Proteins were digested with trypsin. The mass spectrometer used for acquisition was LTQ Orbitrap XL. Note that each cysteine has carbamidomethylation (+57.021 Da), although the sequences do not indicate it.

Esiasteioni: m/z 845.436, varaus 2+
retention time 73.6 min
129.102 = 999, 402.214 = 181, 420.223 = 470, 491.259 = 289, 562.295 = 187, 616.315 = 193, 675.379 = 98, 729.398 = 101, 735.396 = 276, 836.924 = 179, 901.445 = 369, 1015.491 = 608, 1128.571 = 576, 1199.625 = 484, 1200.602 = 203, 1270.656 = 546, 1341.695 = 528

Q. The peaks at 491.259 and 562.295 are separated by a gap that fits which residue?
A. Subtraction gives 71.036, which matches the residue mass of alanine (A) (71.037).

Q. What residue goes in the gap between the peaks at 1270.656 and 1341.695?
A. The peaks are 71.039 apart, matching alanine (A) with residue mass 71.037.

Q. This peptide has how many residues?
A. Residues: 16.

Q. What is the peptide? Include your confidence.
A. GYKAAALNGDIAQNQR
Certainty: near certain

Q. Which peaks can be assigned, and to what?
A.
mz,ion
402.214,b4-H2O
420.223,b4
491.259,b5
562.295,b6
616.315,y5
675.379,b7
729.398,y6
735.396,y14 2+
836.924,precursor-NH3 2+
901.445,y8
1015.491,y9
1128.571,y10
1199.625,y11
1270.656,y12
1341.695,y13

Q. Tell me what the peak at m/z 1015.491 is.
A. m/z 1015.491: y9, the last 9 residues (NGDIAQNQR), charge 1+.

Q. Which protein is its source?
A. ATP-dependent RNA helicase DeaD (deaD, Q88LR1), residues 269 to 284.

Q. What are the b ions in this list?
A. b4, b5, b6 and b7.

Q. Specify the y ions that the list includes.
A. y5, y6, y8, y9, y10, y11, y12, y13 and y14.